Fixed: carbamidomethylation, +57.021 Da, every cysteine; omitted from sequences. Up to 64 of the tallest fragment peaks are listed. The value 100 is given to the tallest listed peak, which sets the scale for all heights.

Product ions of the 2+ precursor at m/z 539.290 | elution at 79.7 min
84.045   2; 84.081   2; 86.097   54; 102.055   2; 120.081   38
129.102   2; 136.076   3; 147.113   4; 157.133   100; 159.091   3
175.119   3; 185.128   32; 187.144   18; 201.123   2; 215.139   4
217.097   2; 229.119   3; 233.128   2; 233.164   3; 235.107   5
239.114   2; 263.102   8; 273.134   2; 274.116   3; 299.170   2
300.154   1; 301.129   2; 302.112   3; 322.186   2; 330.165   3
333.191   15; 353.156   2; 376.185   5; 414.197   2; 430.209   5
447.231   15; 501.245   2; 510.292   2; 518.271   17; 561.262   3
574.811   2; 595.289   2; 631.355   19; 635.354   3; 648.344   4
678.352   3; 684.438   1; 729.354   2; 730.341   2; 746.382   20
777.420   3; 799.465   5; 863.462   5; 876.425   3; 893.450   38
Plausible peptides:
#1 AIFDIANWK | 0.99
Modifications: none
Theoretical neutral mass: 1076.5655 Da
Intensity explained: 75%
Backbone bonds with an ion: 5 of 8
Observed mass: 1076.565 Da
Peak assignments: 157.133 (a2) | 86.097 (imm. L/I) | 120.081 (imm. F) | 893.450 (y7) | 185.128 (b2) | 746.382 (y6) | 518.271 (y4) | 333.191 (y2) | 263.102 (internal-FD) | 376.185 (internal-IFD) | 235.107 (internal-FD-28) | 430.209 (y3-17) | 147.113 (y1) | 159.091 (imm. W) | 876.425 (y7-17) | 229.119 (internal-DI) | 501.245 (y4-17) | 414.197 (internal-DIAN) | 299.170 (internal-IAN) | 129.102 (y1-18) | 201.123 (internal-DI-28) | 301.129 (internal-NW) | 273.134 (internal-NW-28) | 84.081 (imm. K-17) | 729.354 (y6-17) | 300.154 (internal-DIA)

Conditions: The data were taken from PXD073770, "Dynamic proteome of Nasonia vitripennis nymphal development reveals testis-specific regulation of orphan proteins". The sample was taken from Nasonia vitripennis. Enzymatic digestion was performed using trypsin. Spectra were acquired on Q Exactive HF.